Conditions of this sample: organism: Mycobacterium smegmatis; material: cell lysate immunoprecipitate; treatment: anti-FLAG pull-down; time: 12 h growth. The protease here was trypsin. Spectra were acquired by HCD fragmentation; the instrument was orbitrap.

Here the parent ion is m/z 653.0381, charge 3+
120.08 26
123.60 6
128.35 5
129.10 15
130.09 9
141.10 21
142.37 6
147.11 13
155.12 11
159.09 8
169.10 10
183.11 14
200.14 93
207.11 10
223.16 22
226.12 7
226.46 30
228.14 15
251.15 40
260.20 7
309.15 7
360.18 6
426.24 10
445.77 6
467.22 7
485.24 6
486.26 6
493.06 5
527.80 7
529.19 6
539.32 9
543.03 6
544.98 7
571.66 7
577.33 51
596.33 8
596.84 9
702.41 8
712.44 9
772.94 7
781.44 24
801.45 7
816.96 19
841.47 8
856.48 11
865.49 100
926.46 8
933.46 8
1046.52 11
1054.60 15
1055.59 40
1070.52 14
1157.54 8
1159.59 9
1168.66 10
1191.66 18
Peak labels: 147.11 -> y1 +K | 486.26 -> y6 | 1054.60 -> y11 | 527.80 -> y11 2+ | 1191.66 -> y12 +H | 596.33 -> y12 2+ | 702.41 -> y14 2+ +VI | 781.44 -> y16 2+ +GT | 816.96 -> y17 2+ +A | 865.49 -> y18 2+ +P | 577.33 -> y18 3+ | 228.14 -> b2 +NI | 129.10 -> y1-H2O | 130.09 -> y1-NH3 | 856.48 -> y18-H2O 2+ | 1055.59 -> b11-H2O | 200.14 -> a2 | 141.10 -> int. PA-CO | 169.10 -> int. PA | 223.16 -> int. IH-CO | 226.12 -> int. PAG | 251.15 -> int. IH | 539.32 -> int. PAGTVI | 596.84 -> y12 2+ M+1
Likeliest peptide: NIPAGTVIHAVELRPGGGAK
Confidence: 0.90
Other possibilities: none in contention
Modified residues: none; Monoisotopic mass: 1956.0905 Da; Mass error: +1.0 ppm; Share of listed intensity explained: 66%; Cleavages seen: 8 of 19; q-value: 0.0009; Measured neutral mass: 1956.092 Da